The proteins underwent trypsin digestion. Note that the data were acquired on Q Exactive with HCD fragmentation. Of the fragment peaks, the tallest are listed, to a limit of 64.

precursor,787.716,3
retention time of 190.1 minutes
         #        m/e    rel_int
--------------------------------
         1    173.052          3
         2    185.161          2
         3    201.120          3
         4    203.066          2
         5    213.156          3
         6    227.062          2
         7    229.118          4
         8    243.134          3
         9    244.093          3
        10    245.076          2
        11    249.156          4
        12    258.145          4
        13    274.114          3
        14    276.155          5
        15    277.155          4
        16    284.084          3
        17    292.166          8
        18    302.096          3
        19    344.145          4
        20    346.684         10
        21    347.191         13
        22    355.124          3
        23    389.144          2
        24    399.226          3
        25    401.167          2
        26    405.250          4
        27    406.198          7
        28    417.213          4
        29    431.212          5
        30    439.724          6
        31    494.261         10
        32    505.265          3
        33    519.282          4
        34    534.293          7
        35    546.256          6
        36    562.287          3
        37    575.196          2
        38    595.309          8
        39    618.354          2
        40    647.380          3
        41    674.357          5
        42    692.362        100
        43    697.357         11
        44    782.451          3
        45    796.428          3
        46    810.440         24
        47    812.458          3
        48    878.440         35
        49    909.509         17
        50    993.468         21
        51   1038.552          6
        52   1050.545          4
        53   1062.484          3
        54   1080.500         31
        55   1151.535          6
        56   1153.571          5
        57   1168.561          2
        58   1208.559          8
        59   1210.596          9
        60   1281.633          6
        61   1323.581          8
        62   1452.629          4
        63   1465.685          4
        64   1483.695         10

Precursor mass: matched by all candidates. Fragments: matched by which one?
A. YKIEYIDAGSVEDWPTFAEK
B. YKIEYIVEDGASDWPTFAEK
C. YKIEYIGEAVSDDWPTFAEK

Option B.

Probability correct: 99%
Peaks accounted for: SD internal (203.066); VE internal (229.118); IE internal (243.134); DGA internal (244.093); ED internal (245.076); y2-H2O (258.145); y2 (276.155); YI internal (277.155); b2 (292.166); EDG internal (302.096); VED internal (344.145); y6++ (346.684); y3 (347.191); SDW internal (389.144); VEDG internal (401.167); b3 (405.250); IEY internal (406.198); PTFA internal (417.213); y7-NH3++ (431.212); y7++ (439.724); y4 (494.261); EYIV internal (505.265); IEYI internal (519.282); b4 (534.293); PTFAE internal (546.256); y5 (595.309); y6-H2O (674.357); y6 (692.362); b5 (697.357); b6 (810.440); y7 (878.440); b7 (909.509); y8 (993.468); b8 (1038.552); y9-H2O (1062.484); y9 (1080.500); y10 (1151.535); b9 (1153.571); y11 (1208.559); b10 (1210.596); b11 (1281.633); y12 (1323.581); y13 (1452.629); b13-H2O (1465.685); b13 (1483.695)